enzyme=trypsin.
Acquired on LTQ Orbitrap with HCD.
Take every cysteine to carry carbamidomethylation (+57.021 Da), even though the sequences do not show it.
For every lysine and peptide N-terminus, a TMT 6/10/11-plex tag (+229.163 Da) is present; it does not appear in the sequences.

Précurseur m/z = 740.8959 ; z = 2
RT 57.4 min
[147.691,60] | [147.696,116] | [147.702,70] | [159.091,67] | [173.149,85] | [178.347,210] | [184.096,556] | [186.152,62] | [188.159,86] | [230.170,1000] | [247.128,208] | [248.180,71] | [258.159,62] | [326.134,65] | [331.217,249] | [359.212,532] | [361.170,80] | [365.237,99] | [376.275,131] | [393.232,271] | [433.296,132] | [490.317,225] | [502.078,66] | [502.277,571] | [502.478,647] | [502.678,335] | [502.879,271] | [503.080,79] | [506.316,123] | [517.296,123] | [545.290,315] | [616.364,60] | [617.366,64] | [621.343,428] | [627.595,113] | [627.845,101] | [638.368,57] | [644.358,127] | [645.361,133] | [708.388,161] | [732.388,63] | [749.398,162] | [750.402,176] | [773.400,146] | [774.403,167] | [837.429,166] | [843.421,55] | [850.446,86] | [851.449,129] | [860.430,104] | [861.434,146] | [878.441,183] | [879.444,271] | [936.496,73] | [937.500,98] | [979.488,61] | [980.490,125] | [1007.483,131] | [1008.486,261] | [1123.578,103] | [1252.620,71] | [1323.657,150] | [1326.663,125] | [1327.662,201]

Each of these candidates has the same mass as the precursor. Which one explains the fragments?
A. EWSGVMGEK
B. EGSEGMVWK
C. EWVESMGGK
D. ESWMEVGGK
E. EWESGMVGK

Result: C, EWVESMGGK.

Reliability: secure
Annotated peaks:
159.09 → imm(W)
230.17 → intact tag
331.22 → a1
359.21 → b1
376.28 → y1
433.30 → y2
490.32 → y3
517.30 → a2
545.29 → b2
616.36 → a3
644.36 → b3
708.39 → y5
732.39 → prec-NH3++
773.40 → b4
837.43 → y6
860.43 → b5
936.50 → y7